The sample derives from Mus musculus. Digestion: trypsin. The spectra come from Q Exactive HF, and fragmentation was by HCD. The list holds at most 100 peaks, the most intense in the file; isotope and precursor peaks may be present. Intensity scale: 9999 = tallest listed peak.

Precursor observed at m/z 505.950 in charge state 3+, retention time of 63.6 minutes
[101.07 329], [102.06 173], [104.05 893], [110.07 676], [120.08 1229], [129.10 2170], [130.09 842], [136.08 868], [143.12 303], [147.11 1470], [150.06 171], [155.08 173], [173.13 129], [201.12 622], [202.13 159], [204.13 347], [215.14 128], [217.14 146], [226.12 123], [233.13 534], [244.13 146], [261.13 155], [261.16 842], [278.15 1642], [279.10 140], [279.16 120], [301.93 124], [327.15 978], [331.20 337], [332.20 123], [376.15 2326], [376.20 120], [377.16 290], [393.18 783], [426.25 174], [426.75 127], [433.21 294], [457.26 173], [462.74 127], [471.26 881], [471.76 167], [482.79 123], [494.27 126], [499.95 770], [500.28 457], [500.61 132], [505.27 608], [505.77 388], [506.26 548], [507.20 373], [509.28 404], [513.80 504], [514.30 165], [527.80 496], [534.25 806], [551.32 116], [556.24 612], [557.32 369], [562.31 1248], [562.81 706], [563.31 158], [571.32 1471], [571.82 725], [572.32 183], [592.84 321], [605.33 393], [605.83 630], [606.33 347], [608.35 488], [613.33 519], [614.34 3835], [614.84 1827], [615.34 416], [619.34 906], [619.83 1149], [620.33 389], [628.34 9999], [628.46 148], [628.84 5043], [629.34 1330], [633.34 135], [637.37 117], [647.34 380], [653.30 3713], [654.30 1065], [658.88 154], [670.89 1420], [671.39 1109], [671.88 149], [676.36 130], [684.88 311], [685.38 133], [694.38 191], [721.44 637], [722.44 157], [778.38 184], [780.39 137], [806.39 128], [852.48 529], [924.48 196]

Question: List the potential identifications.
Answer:
1. QAGIRVIMITGDNK - very strong

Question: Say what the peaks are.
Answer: 628.34 [b12^2]; 628.84 [b12^2 isotope]; 129.10 [y1-H2O]; 147.11 [y1]; 629.34 [b12^2 2nd isotope]; 562.31 [b11-NH3^2]; 619.83 [b12-NH3^2]; 619.34 [b12-H2O^2]; 104.05 [imm(M)]; 261.16 [y2]; 130.09 [y1-NH3]; 534.25 [y5]; 499.95 [parent-H2O^3]; 562.81 [b11-NH3^2 isotope]; 721.44 [b7-NH3]; 852.48 [b8-NH3]; 608.35 [b6-NH3]; 500.28 [parent-H2O^3 isotope]; 509.28 [b5-NH3]; 620.33 [b12-NH3^2 isotope]; 647.34 [y6]; 101.07 [a1]; 433.21 [y4]; 694.38 [y13^2]; 778.38 [y7]; 426.25 [b8-H2O^2]; 563.31 [b11-NH3^2 2nd isotope]; 658.88 [y12^2]; 244.13 [y2-NH3]; 676.36 [b13-H2O^2]; 215.14 [internal-IT]; 426.75 [b8-H2O^2 isotope]; 482.79 [b9-H2O^2]

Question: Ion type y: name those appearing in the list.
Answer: y1, y2, y4, y5, y6, y7, y12 and y13.

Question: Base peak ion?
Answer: Identity of m/z 628.34: b12^2 - the first 12 residues (QAGIRVIMITGD), charge 2+.